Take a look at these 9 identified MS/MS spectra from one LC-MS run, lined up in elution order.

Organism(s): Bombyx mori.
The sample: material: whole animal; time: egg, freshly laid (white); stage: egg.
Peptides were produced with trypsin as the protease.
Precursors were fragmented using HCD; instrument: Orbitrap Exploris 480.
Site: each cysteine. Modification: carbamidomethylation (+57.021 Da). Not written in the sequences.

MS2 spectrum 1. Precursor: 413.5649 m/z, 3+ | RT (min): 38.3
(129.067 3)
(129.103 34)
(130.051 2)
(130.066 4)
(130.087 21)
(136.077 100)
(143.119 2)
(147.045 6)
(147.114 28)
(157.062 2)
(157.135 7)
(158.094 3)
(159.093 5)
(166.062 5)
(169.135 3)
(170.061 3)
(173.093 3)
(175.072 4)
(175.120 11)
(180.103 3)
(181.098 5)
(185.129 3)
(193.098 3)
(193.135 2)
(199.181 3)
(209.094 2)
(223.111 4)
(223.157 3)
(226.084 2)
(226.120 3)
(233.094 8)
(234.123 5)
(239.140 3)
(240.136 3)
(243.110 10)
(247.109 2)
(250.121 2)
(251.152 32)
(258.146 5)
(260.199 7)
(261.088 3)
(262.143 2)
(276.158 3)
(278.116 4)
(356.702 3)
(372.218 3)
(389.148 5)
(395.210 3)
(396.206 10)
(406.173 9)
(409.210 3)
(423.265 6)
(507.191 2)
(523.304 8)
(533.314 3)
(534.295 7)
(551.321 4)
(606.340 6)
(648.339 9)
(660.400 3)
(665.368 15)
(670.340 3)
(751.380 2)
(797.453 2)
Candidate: LAEQHTIAVEK [near certain, 99%]
Molecular formula: C54H91N15O18
Error: +5.0 ppm
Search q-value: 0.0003
Protein: Ribosomal RNA-processing protein 43 (A0A8R2ALX0)
Ions assigned:
ion	m/z
y1-H2O	129.103
y2-NH3²⁺	130.066
y1-NH3	130.087
y1	147.114
a2	157.135
b2	185.129
y2-H2O	258.146
y2	276.158
y6	660.400
y7	797.453

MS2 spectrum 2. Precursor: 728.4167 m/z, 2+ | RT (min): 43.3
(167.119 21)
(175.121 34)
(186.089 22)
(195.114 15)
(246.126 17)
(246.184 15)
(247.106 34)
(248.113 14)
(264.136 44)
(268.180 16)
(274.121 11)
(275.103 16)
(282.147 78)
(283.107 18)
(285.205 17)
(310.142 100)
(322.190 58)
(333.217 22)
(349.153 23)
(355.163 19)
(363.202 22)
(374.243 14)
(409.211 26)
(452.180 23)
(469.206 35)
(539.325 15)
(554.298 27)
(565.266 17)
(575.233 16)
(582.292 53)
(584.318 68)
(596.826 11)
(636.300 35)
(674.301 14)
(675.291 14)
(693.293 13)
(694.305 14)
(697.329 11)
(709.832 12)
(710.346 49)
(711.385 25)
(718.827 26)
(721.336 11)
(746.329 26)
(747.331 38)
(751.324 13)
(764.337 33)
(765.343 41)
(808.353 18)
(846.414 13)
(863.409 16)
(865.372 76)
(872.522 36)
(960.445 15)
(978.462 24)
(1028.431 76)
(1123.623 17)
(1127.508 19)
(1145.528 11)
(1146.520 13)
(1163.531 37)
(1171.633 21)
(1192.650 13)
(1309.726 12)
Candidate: KRPSDPVTIESVK [very likely, 90%]
Molecular formula: C63H110N18O21
Error: +6.6 ppm
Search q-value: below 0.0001
Protein: Peroxisomal multifunctional enzyme type 2 (101745499, A0A8R2AN00)
Ions assigned:
ion	m/z
y2	246.184
b2-NH3	268.180
b2	285.205
y3	333.217
b5	584.318
b11-H2O²⁺	596.826
y8	872.522
b10	1123.623
y11	1171.633
b11-H2O	1192.650
b12	1309.726

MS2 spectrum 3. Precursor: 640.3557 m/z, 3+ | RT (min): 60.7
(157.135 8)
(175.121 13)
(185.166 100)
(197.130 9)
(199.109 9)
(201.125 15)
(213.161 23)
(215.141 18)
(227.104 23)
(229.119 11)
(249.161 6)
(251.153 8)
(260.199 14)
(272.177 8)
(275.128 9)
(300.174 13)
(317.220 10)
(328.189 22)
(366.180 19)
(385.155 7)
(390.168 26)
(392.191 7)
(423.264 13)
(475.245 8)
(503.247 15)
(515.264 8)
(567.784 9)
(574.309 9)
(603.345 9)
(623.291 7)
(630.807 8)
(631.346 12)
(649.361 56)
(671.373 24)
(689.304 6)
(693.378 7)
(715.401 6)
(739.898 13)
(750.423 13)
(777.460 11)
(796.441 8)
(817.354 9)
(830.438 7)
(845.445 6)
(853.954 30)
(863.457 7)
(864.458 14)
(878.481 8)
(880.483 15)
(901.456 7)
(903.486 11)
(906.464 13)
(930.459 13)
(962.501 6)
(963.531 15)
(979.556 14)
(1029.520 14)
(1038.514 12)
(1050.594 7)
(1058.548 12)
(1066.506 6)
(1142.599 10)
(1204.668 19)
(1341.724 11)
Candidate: LVDLHHGEQLKPEYLK [near certain, 99%]
Molecular formula: C88H139N23O25
Error: +7.3 ppm
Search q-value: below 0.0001
Protein: Glutathione S-transferase delta (GST delta, Q60GK5)
Ions assigned:
ion	m/z
a2	185.166
int PE-CO	199.109
int DL-CO	201.125
b2	213.161
int PE	227.104
int DL	229.119
int LH	251.153
y2	260.199
int HH	275.128
b3	328.189
int DLH	366.180
int PEY	390.168
y3	423.264
b9²⁺	515.264
y5-H2O	631.346
y5	649.361
y11²⁺	671.373
b6	715.401
y12²⁺	739.898
y6	777.460
y13²⁺	796.441
b14²⁺	830.438
y14-NH3²⁺	845.445
y14²⁺	853.954
b8	901.456
y15²⁺	903.486
b9	1029.520
b10	1142.599
y10	1204.668
y11	1341.724

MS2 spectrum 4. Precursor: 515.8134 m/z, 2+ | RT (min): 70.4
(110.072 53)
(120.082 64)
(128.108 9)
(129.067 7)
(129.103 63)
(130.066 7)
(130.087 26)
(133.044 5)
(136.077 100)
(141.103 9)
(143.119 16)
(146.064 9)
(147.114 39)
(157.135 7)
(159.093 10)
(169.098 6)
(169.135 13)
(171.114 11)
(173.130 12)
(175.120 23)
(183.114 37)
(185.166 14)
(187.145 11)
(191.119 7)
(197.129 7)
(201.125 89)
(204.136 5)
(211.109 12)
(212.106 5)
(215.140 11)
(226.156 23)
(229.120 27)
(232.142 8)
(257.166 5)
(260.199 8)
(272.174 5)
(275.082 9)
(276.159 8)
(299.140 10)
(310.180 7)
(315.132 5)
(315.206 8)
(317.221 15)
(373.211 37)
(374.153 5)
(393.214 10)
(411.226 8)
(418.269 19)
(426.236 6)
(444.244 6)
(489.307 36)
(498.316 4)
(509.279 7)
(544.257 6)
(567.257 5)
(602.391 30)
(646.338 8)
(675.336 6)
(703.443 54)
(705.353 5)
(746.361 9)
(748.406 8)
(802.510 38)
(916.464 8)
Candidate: EVVTLATGIK [near certain, 99%]
Molecular formula: C46H83N11O15
Error: +5.1 ppm
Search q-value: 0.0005
Ions assigned:
ion	m/z
y1-H2O	129.103
y1-NH3	130.087
y1	147.114
a2	201.125
b2-H2O	211.109
b2	229.120
y2	260.199
b3-H2O	310.180
y3	317.221
b4-H2O	411.226
y4	418.269
y5	489.307
y6	602.391
y7	703.443
y8	802.510

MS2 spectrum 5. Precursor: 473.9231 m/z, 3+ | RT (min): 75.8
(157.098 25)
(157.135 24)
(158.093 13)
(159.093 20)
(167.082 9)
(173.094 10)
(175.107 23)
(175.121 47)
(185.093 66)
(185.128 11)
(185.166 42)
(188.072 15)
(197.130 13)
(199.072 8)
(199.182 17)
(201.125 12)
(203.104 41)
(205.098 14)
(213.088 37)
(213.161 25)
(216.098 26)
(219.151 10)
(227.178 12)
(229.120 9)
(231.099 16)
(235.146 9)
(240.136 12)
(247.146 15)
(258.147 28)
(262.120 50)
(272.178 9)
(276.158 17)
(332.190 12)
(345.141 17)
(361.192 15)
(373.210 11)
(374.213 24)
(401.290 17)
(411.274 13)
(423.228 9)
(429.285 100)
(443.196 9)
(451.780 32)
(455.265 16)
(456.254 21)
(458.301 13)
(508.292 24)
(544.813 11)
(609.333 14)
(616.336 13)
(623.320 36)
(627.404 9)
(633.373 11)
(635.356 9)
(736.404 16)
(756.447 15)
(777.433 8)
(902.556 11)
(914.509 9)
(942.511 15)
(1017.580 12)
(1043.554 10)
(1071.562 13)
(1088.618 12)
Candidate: TTEADLRPLFEK [near certain, 99%]
Molecular formula: C63H102N16O21
Error: +4.9 ppm
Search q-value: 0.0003
Protein: Lark-PA (lark, Q5I7M6)
Ions assigned:
ion	m/z
a2	175.107
b2-H2O	185.093
b2	203.104
y2-H2O	258.147
y2	276.158
y3	423.228
y7²⁺	451.780
y9²⁺	544.813
y10²⁺	609.333
y5-NH3	616.336
y5	633.373
y7	902.556
y8	1017.580
y9	1088.618

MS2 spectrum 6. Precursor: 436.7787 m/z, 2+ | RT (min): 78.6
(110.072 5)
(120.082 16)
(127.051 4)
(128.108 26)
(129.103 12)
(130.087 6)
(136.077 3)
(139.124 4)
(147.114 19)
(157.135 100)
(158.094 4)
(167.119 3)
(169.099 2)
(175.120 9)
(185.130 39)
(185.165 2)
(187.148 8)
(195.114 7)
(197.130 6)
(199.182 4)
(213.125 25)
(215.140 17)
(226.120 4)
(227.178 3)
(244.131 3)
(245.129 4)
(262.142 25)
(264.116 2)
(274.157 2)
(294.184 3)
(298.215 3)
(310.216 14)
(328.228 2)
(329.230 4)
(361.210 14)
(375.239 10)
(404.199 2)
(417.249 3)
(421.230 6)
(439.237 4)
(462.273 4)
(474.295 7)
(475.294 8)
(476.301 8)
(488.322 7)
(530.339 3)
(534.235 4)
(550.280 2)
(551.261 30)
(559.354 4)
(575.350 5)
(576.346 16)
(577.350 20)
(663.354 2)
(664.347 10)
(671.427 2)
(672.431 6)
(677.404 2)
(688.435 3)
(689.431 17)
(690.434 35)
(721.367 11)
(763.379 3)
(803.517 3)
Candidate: ALLTLVDK [near certain, 99%]
Molecular formula: C40H73N9O12
Error: +5.7 ppm
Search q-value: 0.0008
Ions assigned:
ion	m/z
y1-H2O	129.103
y1-NH3	130.087
y1	147.114
a2	157.135
b2-H2O	167.119
b2	185.130
y2-H2O	244.131
y2	262.142
b3	298.215
int LLT-H2O	310.216
int LLT	328.228
y3	361.210
y4	474.295
y5	575.350
y6	688.435

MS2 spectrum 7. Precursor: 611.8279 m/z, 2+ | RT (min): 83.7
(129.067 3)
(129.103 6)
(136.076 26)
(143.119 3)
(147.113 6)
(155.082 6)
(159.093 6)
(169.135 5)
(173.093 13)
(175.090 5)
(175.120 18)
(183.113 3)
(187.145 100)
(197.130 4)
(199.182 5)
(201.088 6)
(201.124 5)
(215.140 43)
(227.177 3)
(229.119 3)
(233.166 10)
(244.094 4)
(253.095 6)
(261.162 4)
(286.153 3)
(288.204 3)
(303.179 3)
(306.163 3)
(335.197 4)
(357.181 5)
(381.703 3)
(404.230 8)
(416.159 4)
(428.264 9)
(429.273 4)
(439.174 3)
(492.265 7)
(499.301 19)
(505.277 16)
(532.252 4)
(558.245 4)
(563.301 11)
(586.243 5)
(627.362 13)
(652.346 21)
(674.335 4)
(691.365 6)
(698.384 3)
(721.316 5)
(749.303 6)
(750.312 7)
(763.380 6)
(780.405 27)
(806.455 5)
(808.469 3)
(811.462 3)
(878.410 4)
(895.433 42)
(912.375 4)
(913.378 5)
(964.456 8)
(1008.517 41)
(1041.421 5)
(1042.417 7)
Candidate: TLLDQFTTQR [near certain, 99%]
Molecular formula: C53H87N15O18
Error: +4.8 ppm
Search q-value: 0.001
Ions assigned:
ion	m/z
y1	175.120
a2	187.145
b2-H2O	197.130
int LL-CO	199.182
int LD-CO	201.124
b2	215.140
int LL	227.177
int LD	229.119
int DQ	244.094
y2-NH3	286.153
y2	303.179
int LDQ	357.181
y6-H2O²⁺	381.703
y3	404.230
y4	505.277
y5	652.346
y6-NH3	763.380
y6	780.405
y7-NH3	878.410
y7	895.433
y8	1008.517
Looks chimeric with: FWDHYYEVQAGM[Oxidation]LR, 3+, precursor 610.95. Ions: y2 288.204, y4 492.265, y5 563.301, b4 586.243, y6 691.365, b6 912.375, b7 1041.421

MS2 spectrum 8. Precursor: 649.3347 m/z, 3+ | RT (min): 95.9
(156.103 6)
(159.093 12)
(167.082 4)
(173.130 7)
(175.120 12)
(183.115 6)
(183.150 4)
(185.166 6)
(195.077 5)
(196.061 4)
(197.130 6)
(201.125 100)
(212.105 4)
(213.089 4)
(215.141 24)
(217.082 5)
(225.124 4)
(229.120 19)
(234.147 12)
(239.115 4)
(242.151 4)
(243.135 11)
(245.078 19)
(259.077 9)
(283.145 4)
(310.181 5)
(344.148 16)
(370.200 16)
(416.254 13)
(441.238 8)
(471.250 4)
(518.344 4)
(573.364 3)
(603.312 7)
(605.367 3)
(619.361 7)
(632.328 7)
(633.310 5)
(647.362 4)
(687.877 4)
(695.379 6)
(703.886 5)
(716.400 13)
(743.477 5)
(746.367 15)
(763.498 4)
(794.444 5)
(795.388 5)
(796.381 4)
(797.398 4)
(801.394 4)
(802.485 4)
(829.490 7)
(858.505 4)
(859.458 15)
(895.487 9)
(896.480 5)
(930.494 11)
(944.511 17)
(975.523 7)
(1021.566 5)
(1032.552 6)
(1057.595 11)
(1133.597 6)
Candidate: DIDEVLQTHTVFTNVSK [near certain, 99%]
Molecular formula: C85H136N22O30
Error: +1.5 ppm
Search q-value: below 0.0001
Protein: Ribosome maturation protein SBDS (101735480, A0A8R1WMR5)
Ions assigned:
ion	m/z
a2	201.125
b2	229.120
y2	234.147
b3	344.148
y12²⁺	687.877
y6	695.379
y7	794.444
b7-H2O	795.388
b7-NH3	796.381
y15²⁺	859.458
y8	895.487
y9	1032.552
y10	1133.597

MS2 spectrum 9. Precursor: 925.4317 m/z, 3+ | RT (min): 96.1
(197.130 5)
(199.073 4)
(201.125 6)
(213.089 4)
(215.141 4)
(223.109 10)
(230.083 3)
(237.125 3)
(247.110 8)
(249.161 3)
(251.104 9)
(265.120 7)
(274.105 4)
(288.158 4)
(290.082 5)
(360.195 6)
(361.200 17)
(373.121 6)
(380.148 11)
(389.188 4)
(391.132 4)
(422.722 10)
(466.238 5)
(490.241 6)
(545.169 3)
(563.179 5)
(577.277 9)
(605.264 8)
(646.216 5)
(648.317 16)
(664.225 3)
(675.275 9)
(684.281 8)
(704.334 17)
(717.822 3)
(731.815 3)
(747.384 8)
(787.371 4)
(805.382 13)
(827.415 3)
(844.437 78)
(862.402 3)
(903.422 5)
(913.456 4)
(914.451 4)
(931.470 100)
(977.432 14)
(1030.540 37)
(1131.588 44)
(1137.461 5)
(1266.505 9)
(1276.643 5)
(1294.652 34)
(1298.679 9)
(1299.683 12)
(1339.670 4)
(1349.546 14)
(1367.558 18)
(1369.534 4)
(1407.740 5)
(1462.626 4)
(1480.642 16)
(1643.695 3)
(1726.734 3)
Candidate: KMETDVTGDCETLYTVSPVASEWR [near certain, 99%]
Molecular formula: C118H184N30O43S2
Error: +5.7 ppm
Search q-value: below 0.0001
Ions assigned:
ion	m/z
int PV	197.130
int VT	201.125
int TL	215.141
int YT-CO	237.125
int YT-H2O	247.110
int YT	265.120
int TGD	274.105
int TVS	288.158
int CE	290.082
y2	361.200
int CET-H2O	373.121
b3	389.188
int CET	391.132
y7²⁺	422.722
y8²⁺	466.238
b4	490.241
y4	577.277
b5	605.264
y5	648.317
b12-H2O²⁺	675.275
b12²⁺	684.281
b6	704.334
b13-H2O²⁺	731.815
y6	747.384
b7-H2O	787.371
b7	805.382
y7-NH3	827.415
y7	844.437
b8	862.402
y8-H2O	913.456
y8-NH3	914.451
y8	931.470
b9	977.432
y9	1030.540
y10	1131.588
b10	1137.461
b11	1266.505
y11-H2O	1276.643
y11	1294.652
b12-H2O	1349.546
b12	1367.558
y12	1407.740
b13-H2O	1462.626
b13	1480.642
b14	1643.695
b15-H2O	1726.734